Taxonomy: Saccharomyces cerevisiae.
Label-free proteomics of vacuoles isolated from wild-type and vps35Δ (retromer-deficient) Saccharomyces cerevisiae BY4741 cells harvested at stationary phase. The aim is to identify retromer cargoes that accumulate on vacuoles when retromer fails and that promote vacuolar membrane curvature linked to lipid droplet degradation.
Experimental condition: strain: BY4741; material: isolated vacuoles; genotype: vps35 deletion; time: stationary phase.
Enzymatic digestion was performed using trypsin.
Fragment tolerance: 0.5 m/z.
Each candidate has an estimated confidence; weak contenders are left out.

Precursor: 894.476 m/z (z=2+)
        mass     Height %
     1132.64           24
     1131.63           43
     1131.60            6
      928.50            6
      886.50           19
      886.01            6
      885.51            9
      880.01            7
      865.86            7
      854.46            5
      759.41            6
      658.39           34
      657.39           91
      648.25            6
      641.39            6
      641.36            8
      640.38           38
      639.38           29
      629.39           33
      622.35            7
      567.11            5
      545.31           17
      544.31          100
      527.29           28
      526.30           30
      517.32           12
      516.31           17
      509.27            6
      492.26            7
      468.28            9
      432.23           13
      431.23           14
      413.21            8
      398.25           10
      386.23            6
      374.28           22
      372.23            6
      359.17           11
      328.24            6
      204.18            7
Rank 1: TASGNIIPSSTGAAK(cm)AVGK (confidence 0.35)
Neutral mass: 1786.937 Da
Peak assignments: y2 at 204.18; y4 at 374.28; y8 at 759.41; y12 at 1131.63; b5 at 431.23; b6 at 544.31; b7 at 657.39; b10 at 928.50; b5-H2O at 413.21; b6-H2O at 526.30; b7-H2O at 639.38; b7-NH3 at 640.38; a6 at 516.31; a7 at 629.39; precursor-H2O(2+) at 885.51; b6 M+1 at 545.31; b7-NH3 M+1 at 641.36; b7 M+1 at 658.39; y12 M+1 at 1132.64